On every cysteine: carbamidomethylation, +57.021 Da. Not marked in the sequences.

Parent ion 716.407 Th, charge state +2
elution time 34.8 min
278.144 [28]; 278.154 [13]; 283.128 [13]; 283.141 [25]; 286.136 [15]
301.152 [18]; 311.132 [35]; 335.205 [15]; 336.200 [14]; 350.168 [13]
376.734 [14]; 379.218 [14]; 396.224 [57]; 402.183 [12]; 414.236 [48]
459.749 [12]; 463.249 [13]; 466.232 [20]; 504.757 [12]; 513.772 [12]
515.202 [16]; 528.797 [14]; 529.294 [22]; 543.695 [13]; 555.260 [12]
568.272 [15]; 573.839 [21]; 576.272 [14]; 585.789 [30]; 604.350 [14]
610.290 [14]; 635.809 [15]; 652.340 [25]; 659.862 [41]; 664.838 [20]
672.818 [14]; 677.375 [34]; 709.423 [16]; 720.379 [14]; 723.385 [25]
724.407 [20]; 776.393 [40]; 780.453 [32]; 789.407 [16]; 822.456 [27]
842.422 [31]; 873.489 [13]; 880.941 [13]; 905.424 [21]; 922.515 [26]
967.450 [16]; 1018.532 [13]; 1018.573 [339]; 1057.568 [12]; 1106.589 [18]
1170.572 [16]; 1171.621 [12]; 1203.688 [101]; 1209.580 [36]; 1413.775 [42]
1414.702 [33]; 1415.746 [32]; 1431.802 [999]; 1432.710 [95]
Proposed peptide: LDGKPVVAFQVMK
Chance of being right: 99%
Could also be: -
Mods: none; Chemical formula: C66H110N16O17S; Share of listed intensity explained: 64%; Backbone bonds with an ion: 8 of 12; Stretches of unproven order: P5-V6, F9-V11, M12-K13
Ion assignments: y2 (278.15), b3 (286.14), internal-DGK (301.15), b4-H2O (396.22), b4 (414.24), y10²⁺ (573.84), y5 (652.34), y12²⁺ (659.86), b7 (709.42), y6 (723.39), b8 (780.45), y7 (822.46), y9 (1018.57), y11 (1203.69), prec (1431.80)

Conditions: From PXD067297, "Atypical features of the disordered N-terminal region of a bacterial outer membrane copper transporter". Biological source: Caulobacter vibrioides NA1000. Conditions of this sample: strain: NA1000; medium: PYE. Protein digestion was performed with trypsin. Measured on timsTOF Pro.